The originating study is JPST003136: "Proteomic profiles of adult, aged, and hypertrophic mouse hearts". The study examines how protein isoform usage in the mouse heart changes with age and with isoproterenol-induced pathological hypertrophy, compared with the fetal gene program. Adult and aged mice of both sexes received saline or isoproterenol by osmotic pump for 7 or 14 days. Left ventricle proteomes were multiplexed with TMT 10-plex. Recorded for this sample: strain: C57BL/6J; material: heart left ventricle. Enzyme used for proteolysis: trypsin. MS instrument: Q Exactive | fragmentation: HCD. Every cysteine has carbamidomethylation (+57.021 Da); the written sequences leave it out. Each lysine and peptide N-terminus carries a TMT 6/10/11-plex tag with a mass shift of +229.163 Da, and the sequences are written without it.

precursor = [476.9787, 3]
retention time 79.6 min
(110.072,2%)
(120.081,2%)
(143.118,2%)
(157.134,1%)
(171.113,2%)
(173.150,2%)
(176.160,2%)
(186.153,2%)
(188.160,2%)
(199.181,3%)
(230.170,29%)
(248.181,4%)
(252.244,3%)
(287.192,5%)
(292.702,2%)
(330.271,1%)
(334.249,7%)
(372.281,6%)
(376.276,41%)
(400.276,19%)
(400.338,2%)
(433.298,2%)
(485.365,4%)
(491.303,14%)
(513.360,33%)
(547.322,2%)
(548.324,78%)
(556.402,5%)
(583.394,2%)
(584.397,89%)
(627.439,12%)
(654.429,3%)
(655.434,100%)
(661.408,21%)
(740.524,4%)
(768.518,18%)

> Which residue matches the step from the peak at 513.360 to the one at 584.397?
The distance between the peaks is 71.037, which fits the residue mass of alanine (A), 71.037.

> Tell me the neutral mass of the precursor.
Neutral mass: 1427.914 Da; formula: (m/z − 1.00728) × 3.

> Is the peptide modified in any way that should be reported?
No reportable modification.

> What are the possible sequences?
GLLAAILGDK
Probability correct: 0.99

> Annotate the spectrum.
| m/z | ion |
|---|---|
| 376.276 | y1 |
| 491.303 | y2 |
| 548.324 | y3 |
| 661.408 | y4 |
| 287.192 | b1 |
| 400.276 | b2 |
| 513.360 | b3 |
| 584.397 | b4 |
| 655.434 | b5 |
| 768.518 | b6 |
| 372.281 | a2 |
| 485.365 | a3 |
| 556.402 | a4 |
| 627.439 | a5 |
| 740.524 | a6 |
| 143.118 | int(LG-CO) |
| 171.113 | int(LG) |
| 230.170 | whole tag |

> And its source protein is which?
NADH dehydrogenase [ubiquinone] 1 alpha subcomplex subunit 10, mitochondrial (Ndufa10, Q99LC3), residues 39 to 48.

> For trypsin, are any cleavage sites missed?
There are none.

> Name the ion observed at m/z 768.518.
The m/z 768.518 peak is b6, meaning the first 6 residues (GLLAAI), charge 1+.

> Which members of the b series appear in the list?
b1, b2, b3, b4, b5 and b6.